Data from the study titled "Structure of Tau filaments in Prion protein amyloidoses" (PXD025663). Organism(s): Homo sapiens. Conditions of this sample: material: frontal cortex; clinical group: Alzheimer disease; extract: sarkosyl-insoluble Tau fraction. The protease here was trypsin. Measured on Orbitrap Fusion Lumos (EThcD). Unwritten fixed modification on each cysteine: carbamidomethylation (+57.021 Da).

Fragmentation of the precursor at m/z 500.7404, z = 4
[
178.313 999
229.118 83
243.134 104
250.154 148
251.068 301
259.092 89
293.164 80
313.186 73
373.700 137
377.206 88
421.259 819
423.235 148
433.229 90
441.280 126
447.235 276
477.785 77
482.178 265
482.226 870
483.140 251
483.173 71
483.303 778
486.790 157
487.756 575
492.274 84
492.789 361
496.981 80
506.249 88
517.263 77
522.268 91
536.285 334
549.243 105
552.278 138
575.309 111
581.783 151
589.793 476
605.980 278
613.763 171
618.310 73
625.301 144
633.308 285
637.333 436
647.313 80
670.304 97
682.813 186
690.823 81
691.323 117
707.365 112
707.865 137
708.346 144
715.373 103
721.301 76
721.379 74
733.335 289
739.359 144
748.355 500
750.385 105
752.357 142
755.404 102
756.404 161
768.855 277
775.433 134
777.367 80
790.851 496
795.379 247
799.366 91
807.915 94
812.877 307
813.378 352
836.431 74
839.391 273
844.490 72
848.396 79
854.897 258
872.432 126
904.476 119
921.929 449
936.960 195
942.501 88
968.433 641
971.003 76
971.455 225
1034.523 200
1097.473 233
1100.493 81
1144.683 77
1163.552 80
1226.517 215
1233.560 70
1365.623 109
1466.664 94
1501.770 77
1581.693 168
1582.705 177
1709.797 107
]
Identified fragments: 522.268 y(4), 589.793 y(9) 2+, 633.308 y(10) 2+, 690.823 y(11) 2+, 377.206 z(3), 506.249 z(4), 775.433 z(6), 904.476 z(7), 517.263 z(8) 2+, 581.783 z(9) 2+, 625.301 z(10) 2+, 682.813 z(11) 2+, 733.335 z(12) 2+, 790.851 z(13) 2+, 854.897 z(14) 2+, 293.164 c(2), 421.259 c(3), 536.285 c(4), 637.333 c(5), 752.357 c(6), 839.391 c(7), 968.433 c(8), 1097.473 c(9), 549.243 c(9) 2+, 1226.517 c(10), 613.763 c(10) 2+, 670.304 c(11) 2+, 748.355 c(12) 2+, 812.877 c(13) 2+, 848.396 c(14) 2+, 921.929 c(15) 2+, 1034.523 z(8)+H, 1365.623 z(11)+H, 1581.693 z(13)+H, 1709.797 z(14)+H, 243.134 internal EI, 259.092 internal EE, 691.323 y(11) 2+ M+1, 813.378 c(13) 2+ M+1, 1582.705 z(13)+H M+1
Peptide: KM[Oxidation]KDTDSEEEIREAFR (99%)
PTMs: oxidation on M2
Elemental formula: C82H134N24O32S
Monoisotopic mass: 1998.9317 Da
Explained intensity: 48%
Cleavages seen: 14 of 15
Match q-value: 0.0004
Source protein: Calmodulin-1 (CALM1, P0DP23)
Organism: Homo sapiens
Measured neutral mass: 1998.932 Da
Stretches of unproven order: K1-M2